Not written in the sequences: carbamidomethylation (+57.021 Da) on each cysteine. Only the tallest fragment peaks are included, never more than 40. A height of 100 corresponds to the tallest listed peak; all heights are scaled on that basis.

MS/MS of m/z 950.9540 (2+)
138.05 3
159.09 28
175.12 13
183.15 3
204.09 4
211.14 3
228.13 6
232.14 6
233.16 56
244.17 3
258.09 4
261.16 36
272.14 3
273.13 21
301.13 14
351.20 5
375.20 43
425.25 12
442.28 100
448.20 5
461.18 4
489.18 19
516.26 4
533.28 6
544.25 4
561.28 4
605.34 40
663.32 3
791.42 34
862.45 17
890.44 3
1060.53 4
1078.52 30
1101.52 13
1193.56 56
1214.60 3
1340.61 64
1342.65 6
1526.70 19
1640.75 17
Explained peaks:
* 175.12 = y1 +R
* 232.14 = y2 +G
* 442.28 = y4 +PL
* 605.34 = y5 +Y
* 791.42 = y6 +W
* 862.45 = y7 +A
* 1078.52 = y9 +ES
* 1193.56 = y10 +D
* 1340.61 = y11 +F
* 1526.70 = y12 +W
* 1640.75 = y13 +N
* 261.16 = b2 +FL
* 375.20 = b3 +N
* 561.28 = b4 +W
* 425.25 = y4-NH3
* 1060.53 = y9-H2O
* 544.25 = b4-NH3
* 233.16 = a2
* 533.28 = a4
* 183.15 = int(PL-CO)
* 211.14 = int(PL)
* 228.13 = int(LN)
* 273.13 = int(NW-CO)
* 301.13 = int(NW)
* 448.20 = int(NWF)
* 159.09 = Imm-W
Hits:
1. FLNWFDESAWYPLGR: high, 99%
PTMs: none
Explained intensity: 89%
Bonds covered: 11 of 14
Order not fixed by the main ion series: F1-L2, E7-S8, P12-L13

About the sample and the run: Organisms in this study: Aedes aegypti and Dengue virus. The study looks for Aedes aegypti salivary gland proteins that bind dengue virus particles. Sucrose-purified DENV2 virions were incubated with or without salivary gland extract, re-purified on a sucrose gradient and analysed by LC-MS/MS in three biological replicates. Candidate binders were then tested by RNAi in cells and mosquitoes. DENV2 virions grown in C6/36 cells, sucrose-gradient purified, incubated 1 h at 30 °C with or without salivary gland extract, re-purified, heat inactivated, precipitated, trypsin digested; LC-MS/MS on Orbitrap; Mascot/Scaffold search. Digestion was done with trypsin.